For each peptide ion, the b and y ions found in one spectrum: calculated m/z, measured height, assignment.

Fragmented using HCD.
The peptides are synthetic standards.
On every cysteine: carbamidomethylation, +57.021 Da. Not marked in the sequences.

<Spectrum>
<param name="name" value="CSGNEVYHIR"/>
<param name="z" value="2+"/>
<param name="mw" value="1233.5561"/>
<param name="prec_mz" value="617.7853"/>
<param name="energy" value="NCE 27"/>
<mz_values>175.119 248.070 288.203 305.091 419.134 425.262 494.254 537.770 548.177 588.325 647.245 687.394 816.436 930.479 987.501 1060.452 1074.533</mz_values>
<intensity_values>41 35 29 18 18 53 29 29 18 100 12 53 47 24 94 12 24</intensity_values>
<annotation>"y1" "b2" "y2" "b3" "b4" "y3" "y8++" "y9++" "b5" "y4" "b6" "y5" "y6" "y7" "y8" "b9" "y9"</annotation>
</Spectrum>

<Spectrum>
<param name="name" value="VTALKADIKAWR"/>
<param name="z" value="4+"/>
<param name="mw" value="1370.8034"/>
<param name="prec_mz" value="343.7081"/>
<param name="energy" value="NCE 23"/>
<mz_values>175.119 201.123 216.621 272.160 280.669 287.164 329.863 337.211 361.198 367.557 391.236 394.724 424.919 430.243 432.235 494.290 550.832 560.330 586.351 673.414 788.441 859.478</mz_values>
<intensity_values>3 8 1 4 13 1 1 100 7 8 38 3 99 13 50 29 34 14 7 2 2 4</intensity_values>
<annotation>"y1" "b2" "y3++" "b3" "y4++" "y7+++" "y8+++" "y5++" "y2" "y9+++" "y10+++" "y6++" "y11+++" "y7++" "y3" "y8++" "y9++" "y4" "y10++" "y5" "y6" "y7"</annotation>
</Spectrum>

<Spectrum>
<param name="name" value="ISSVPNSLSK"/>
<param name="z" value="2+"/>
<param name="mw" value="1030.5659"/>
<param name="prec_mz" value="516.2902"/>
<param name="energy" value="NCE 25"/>
<mz_values>147.113 201.123 234.145 288.155 323.182 387.224 434.261 459.748 548.304 645.357 744.425 831.457 918.489</mz_values>
<intensity_values>3 30 2 5 13 4 1 2 2 100 9 53 40</intensity_values>
<annotation>"y1" "b2" "y2" "b3" "y6++" "b4" "y4" "y9++" "y5" "y6" "y7" "y8" "y9"</annotation>
</Spectrum>

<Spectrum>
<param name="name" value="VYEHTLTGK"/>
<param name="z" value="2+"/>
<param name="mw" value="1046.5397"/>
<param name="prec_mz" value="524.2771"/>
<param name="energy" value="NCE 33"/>
<mz_values>147.113 204.134 263.139 305.182 328.690 393.211 418.266 474.743 519.314 529.241 630.288 656.373 743.372 785.415 844.420 901.441 948.479</mz_values>
<intensity_values>71 42 31 40 41 18 26 74 59 10 12 74 7 100 5 8 60</intensity_values>
<annotation>"y1" "y2" "b2" "y3" "y6++" "y7++" "y4" "y8++" "y5" "b4" "b5" "y6" "b6" "y7" "b7" "b8" "y8"</annotation>
</Spectrum>

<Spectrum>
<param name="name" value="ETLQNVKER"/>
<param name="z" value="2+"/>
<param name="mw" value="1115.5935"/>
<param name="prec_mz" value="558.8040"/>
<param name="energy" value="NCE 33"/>
<mz_values>175.119 231.098 304.162 323.188 344.182 387.217 432.257 443.759 472.240 494.283 531.325 586.283 645.368 773.426 886.510 942.489 987.558</mz_values>
<intensity_values>25 24 23 4 3 18 45 45 2 28 30 3 100 98 52 3 5</intensity_values>
<annotation>"y1" "b2" "y2" "y5++" "b3" "y6++" "y3" "y7++" "b4" "y8++" "y4" "b5" "y5" "y6" "y7" "b8" "y8"</annotation>
</Spectrum>

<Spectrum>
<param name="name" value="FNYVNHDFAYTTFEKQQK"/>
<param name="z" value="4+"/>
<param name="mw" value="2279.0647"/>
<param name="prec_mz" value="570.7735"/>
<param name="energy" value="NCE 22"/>
<mz_values>147.113 262.119 425.182 548.267 586.281 586.801 619.304 622.320 673.658 695.854 711.673 753.367 807.436 878.918 928.452</mz_values>
<intensity_values>3 30 2 2 23 7 30 7 100 5 52 7 2 2 2</intensity_values>
<annotation>"y1" "b2" "b3" "y13+++" "y14+++" "y9++" "y15+++" "y10++" "y16+++" "y11++" "y17+++" "y12++" "y6" "y14++" "y15++"</annotation>
</Spectrum>

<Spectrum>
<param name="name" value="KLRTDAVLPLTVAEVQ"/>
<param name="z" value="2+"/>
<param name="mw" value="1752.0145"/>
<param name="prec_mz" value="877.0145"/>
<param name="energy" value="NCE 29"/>
<mz_values>147.076 246.145 375.187 398.287 446.225 449.279 497.806 545.293 554.348 604.872 614.362 646.341 654.406 685.399 689.924 754.446 784.468 803.980 812.967 856.477 897.552 969.562 994.604 1107.688 1208.736 1307.805 1378.842 1507.884 1606.953</mz_values>
<intensity_values>51 50 5 2 12 5 10 5 13 48 12 3 35 5 68 100 25 44 1 21 97 5 3 17 9 13 9 8 2</intensity_values>
<annotation>"y1" "y2" "y3" "b3" "y4" "b8++" "b9++" "y5" "b10++" "b11++" "b5" "y6" "b12++" "b6" "b13++" "b14++" "b7" "b15++" "y15++" "y8" "b8" "y9" "b9" "b10" "b11" "b12" "b13" "b14" "b15"</annotation>
</Spectrum>

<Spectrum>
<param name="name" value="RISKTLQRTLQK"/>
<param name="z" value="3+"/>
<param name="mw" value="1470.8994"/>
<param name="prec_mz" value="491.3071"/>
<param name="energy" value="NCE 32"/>
<mz_values>147.113 270.192 275.171 293.687 350.229 357.224 443.777 485.319 489.303 492.309 494.301 542.833 586.367 599.375 601.864 645.404 658.406 663.404 773.463 827.510 886.547 987.595</mz_values>
<intensity_values>30 4 4 7 4 7 4 33 2 15 2 20 13 65 2 7 2 100 13 2 7 4</intensity_values>
<annotation>"y1" "b2" "y2" "b5++" "b6++" "b3" "y7++" "b4" "y4" "b8++" "y8++" "b9++" "b5" "b10++" "y10++" "y5" "y11++" "b11++" "y6" "b7" "y7" "y8"</annotation>
</Spectrum>

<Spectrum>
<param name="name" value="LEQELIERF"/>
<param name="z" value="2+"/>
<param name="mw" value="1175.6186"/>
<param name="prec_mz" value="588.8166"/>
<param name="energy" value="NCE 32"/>
<mz_values>166.086 243.134 282.661 322.187 339.203 371.193 451.230 467.753 500.235 564.314 613.319 677.398 806.441 855.446 934.499 1011.547 1063.542</mz_values>
<intensity_values>7 40 1 19 3 19 46 2 10 63 4 61 66 1 100 1 27</intensity_values>
<annotation>"y1" "b2" "y4++" "y2" "y5++" "b3" "y3" "y7++" "b4" "y4" "b5" "y5" "y6" "b7" "y7" "b8" "y8"</annotation>
</Spectrum>

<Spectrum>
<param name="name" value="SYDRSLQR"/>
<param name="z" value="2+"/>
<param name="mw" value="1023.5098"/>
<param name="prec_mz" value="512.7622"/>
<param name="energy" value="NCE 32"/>
<mz_values>175.119 251.103 303.178 330.201 366.130 387.714 416.262 469.246 503.294 522.231 722.347 850.405</mz_values>
<intensity_values>96 22 15 100 6 6 11 6 35 16 37 49</intensity_values>
<annotation>"y1" "b2" "y2" "y5++" "b3" "y6++" "y3" "y7++" "y4" "b4" "b6" "b7"</annotation>
</Spectrum>

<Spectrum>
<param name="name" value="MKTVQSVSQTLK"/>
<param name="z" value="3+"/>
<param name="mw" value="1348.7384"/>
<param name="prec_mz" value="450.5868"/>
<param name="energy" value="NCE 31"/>
<mz_values>147.113 260.143 260.197 288.671 294.662 338.178 361.190 361.245 460.259 489.303 576.335 588.317 609.856 675.404 762.436 890.494 1090.610</mz_values>
<intensity_values>14 7 8 3 1 3 6 18 4 7 100 3 11 14 32 2 2</intensity_values>
<annotation>"y1" "b2" "y2" "y5++" "b5++" "b6++" "b3" "y3" "b4" "y4" "y5" "b5" "y11++" "y6" "y7" "y8" "y10"</annotation>
</Spectrum>

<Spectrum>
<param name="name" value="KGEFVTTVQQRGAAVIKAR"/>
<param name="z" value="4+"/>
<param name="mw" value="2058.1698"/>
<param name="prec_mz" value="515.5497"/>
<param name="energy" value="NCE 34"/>
<mz_values>175.119 186.124 187.629 244.171 246.156 293.705 315.166 329.224 357.224 374.251 462.235 466.616 471.304 487.335 500.299 533.321 535.333 561.303 582.344 586.404 599.362 648.897 657.441 662.351 699.420 701.875 737.394 749.944 763.398 786.928 799.478 843.470 873.013</mz_values>
<intensity_values>46 8 4 12 28 7 9 3 7 69 31 5 4 58 8 11 24 44 9 8 93 62 5 16 70 17 52 100 12 21 18 4 7</intensity_values>
<annotation>"y1" "b2" "y3++" "y4++" "y2" "y5++" "b3" "y6++" "y10+++" "y3" "b4" "y13+++" "y9++" "y4" "y14+++" "y15+++" "y10++" "b5" "y16+++" "y5" "y11++" "y12++" "y6" "b6" "y13++" "b13++" "b14++" "y14++" "b7" "b15++" "y15++" "b16++" "y16++"</annotation>
</Spectrum>